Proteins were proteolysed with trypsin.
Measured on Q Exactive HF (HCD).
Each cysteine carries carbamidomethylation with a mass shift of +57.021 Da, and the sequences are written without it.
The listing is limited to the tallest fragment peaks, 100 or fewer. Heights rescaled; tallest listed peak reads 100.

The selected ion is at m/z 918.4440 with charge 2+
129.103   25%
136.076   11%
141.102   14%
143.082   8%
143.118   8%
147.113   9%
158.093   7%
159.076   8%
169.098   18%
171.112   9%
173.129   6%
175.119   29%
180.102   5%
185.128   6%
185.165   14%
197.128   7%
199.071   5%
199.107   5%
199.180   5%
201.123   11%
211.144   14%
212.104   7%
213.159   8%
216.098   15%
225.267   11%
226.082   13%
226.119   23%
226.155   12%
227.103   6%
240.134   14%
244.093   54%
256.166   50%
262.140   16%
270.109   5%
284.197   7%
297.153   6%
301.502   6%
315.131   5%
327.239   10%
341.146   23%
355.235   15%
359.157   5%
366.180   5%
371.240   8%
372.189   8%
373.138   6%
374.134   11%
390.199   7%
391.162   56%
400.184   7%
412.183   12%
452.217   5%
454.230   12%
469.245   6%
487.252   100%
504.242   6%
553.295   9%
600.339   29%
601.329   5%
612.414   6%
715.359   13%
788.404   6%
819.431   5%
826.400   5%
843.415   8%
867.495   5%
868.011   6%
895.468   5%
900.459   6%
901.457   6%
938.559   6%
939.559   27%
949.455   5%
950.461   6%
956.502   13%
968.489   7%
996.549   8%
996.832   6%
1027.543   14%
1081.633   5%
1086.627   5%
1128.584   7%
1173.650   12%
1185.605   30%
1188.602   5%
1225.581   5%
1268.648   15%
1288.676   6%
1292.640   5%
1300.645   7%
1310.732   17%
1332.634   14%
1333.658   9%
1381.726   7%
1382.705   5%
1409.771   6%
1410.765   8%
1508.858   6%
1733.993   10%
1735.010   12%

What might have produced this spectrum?
NEFLM[Oxidation]GTALQDLPQDK
Conf.: 0.90
Other candidates: nothing close

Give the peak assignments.
y1 = 147.113; y2 = 262.140; y3 = 390.199; y4 = 487.252; y5 = 600.339; y6 = 715.359; y7 = 843.415; y8 = 956.502; y9 = 1027.543; y10 = 1128.584; y11 = 1185.605; y12 = 1332.634; b2 = 244.093; b3 = 391.162; b4 = 504.242; y1-H2O = 129.103; y3-H2O = 372.189; y4-H2O = 469.245; y7-NH3 = 826.400; y12-CH4SO = 1268.648; y13-CH4SO = 1381.726; y14-NH3^2+ = 788.404; b2-H2O = 226.082; b3-NH3 = 374.134; a2 = 216.098; internal-PQD = 341.146; internal-QDLP = 454.230